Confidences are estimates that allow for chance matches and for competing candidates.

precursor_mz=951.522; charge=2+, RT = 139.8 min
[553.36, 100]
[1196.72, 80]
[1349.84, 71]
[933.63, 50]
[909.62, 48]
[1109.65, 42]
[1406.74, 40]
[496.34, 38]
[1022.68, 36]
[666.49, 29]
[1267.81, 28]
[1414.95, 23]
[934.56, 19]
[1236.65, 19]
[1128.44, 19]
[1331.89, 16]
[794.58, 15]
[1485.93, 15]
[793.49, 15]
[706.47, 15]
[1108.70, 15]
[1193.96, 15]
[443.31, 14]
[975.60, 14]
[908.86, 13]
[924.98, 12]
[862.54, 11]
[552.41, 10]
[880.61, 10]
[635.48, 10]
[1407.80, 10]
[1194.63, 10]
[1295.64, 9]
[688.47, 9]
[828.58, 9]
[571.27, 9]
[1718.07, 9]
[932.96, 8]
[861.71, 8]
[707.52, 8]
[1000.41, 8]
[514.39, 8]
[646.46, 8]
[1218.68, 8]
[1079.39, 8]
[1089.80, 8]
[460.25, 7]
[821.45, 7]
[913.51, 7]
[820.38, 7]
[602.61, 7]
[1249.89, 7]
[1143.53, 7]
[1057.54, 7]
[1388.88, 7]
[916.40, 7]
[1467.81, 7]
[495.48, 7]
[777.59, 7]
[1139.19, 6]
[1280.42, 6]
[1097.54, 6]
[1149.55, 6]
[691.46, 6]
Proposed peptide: FGLVAFASSLDQIGPLTR(+10.01)
Match probability: 99%
Modified residues: a heavy SILAC label on R18
Molecular formula: C81[13C]6H138N18[15N]4O25
Calculated mass: 1901.0286 Da
Explained intensity: 68%
Protein's organism: Staphylococcus aureus
Neutral mass: 1901.029 Da
Residues whose order the peaks leave open: F1-V4, P15-T17
Labelled peaks:
496.34  y4
553.36  y5
666.49  y6
794.58  y7
909.62  y8
1022.68  y9
1109.65  y10
1196.72  y11
1267.81  y12
1414.95  y13
1485.93  y14
635.48  b6
706.47  b7
793.49  b8
880.61  b9
1108.70  b11
1236.65  b12
1349.84  b13
1406.74  b14
1718.07  b17
777.59  y7-NH3
1249.89  y12-H2O
1467.81  y14-H2O
688.47  b7-H2O
862.54  b9-H2O
975.60  b10-H2O
1218.68  b12-H2O
1388.88  b14-H2O
460.25  a5
707.52  b7 isotope
1407.80  b14 isotope

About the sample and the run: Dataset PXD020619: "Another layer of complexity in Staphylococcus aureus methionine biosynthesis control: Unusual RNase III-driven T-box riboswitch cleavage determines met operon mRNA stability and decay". Sample source (organism): Staphylococcus aureus subsp. aureus str. Newman. Proteolysis was carried out with trypsin. The spectra were recorded with CID fragmentation. Expect fragment mass errors of up to 0.5 m/z.